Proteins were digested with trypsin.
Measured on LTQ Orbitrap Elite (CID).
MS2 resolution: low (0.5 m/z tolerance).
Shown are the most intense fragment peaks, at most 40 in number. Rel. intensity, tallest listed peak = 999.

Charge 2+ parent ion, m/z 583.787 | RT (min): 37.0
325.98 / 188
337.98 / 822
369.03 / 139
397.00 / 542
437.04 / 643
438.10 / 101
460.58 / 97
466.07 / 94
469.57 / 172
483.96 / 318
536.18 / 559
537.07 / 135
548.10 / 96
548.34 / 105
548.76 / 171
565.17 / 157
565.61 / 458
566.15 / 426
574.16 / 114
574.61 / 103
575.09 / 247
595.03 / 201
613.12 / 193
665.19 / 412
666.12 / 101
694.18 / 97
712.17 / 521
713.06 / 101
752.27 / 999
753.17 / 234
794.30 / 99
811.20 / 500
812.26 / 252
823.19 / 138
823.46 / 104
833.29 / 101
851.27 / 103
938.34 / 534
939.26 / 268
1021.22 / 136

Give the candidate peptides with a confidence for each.
#1 EVDASEVVYR, 0.99

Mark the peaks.
325.98 [b3-H2O] | 337.98 [y2] | 397.00 [b4-H2O] | 437.04 [y3] | 438.10 [y3 iso1] | 469.57 [y8++] | 536.18 [y4] | 537.07 [y4 iso1] | 574.61 [prec-H2O++] | 613.12 [b6-H2O] | 665.19 [y5] | 666.12 [y5 iso1] | 712.17 [b7-H2O] | 713.06 [b7-H2O iso1] | 752.27 [y6] | 753.17 [y6 iso1] | 811.20 [b8-H2O] | 812.26 [b8-H2O iso1] | 823.19 [y7] | 938.34 [y8] | 939.26 [y8 iso1]

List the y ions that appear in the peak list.
y2, y3, y4, y5, y6, y7 and y8.

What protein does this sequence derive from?
Glutamate synthase [NADPH] large chain (GGE16_004937, A0AAE2SYC5, Rhizobium leguminosarum), residues 741 to 750; number of other genes with the same peptide: 5.